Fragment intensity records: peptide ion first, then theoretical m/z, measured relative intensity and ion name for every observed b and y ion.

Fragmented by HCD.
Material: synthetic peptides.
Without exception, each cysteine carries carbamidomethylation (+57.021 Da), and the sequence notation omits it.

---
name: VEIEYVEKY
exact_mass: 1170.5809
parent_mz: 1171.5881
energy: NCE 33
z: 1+
mzs: [229.118, 310.176, 342.202, 439.219, 471.245, 538.287, 634.308, 701.350, 733.377, 830.393, 862.419, 943.477, 990.514]
intensities: [999, 480, 509, 270, 959, 230, 739, 280, 220, 110, 60, 60, 30]
ann: ["b2", "y2", "b3", "y3", "b4", "y4", "b5", "y5", "b6", "y6", "b7", "y7", "b8"]

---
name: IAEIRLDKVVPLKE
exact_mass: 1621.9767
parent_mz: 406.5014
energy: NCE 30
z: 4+
mzs: [148.060, 185.128, 243.650, 276.155, 293.184, 389.239, 406.237, 464.279, 470.285, 480.292, 486.292, 503.971, 519.819, 569.353, 583.356, 585.361, 617.880, 655.414, 684.429, 719.935, 755.454, 811.467, 939.562]
intensities: [180, 669, 260, 549, 30, 140, 290, 50, 60, 50, 999, 210, 60, 40, 30, 250, 80, 120, 40, 20, 100, 20, 20]
ann: ["y1", "b2", "y4²⁺", "y2", "y5²⁺", "y3", "b7²⁺", "y8²⁺", "b8²⁺", "y12³⁺", "y4", "y13³⁺", "b9²⁺", "b10²⁺", "b5", "y5", "b11²⁺", "y11²⁺", "y6", "y12²⁺", "y13²⁺", "b7", "b8"]

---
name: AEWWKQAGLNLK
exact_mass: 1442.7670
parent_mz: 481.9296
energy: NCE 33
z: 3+
mzs: [147.113, 201.087, 260.197, 374.240, 387.166, 436.272, 487.324, 529.311, 544.345, 573.246, 615.382, 622.351, 686.872, 743.441, 829.399, 871.536, 1057.615]
intensities: [340, 999, 272, 363, 159, 522, 136, 590, 795, 45, 908, 681, 114, 749, 45, 772, 182]
ann: ["y1", "b2", "y2", "y3", "b3", "y8²⁺", "y4", "y9²⁺", "y5", "b4", "y6", "y10²⁺", "y11²⁺", "y7", "b6", "y8", "y9"]

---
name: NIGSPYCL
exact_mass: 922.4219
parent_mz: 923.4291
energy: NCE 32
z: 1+
mzs: [228.134, 285.156, 292.133, 372.188, 455.196, 469.241, 552.249, 632.304, 639.281, 696.302, 792.334, 809.386]
intensities: [270, 70, 879, 110, 130, 20, 999, 40, 90, 30, 10, 20]
ann: ["b2", "b3", "y2", "b4", "y3", "b5", "y4", "b6", "y5", "y6", "b7", "y7"]

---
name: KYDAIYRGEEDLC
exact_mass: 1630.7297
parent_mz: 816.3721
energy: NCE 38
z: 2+
mzs: [179.048, 292.133, 292.166, 407.193, 478.230, 591.314, 670.810, 754.377, 878.367, 910.478, 1041.431, 1096.542, 1154.515, 1225.552, 1340.612, 1503.642]
intensities: [999, 151, 106, 106, 61, 61, 76, 30, 76, 30, 197, 30, 106, 318, 530, 197]
ann: ["y1", "y2", "b2", "b3", "b4", "b5", "b11²⁺", "b6", "y7", "b7", "y8", "b9", "y9", "y10", "b11", "y12"]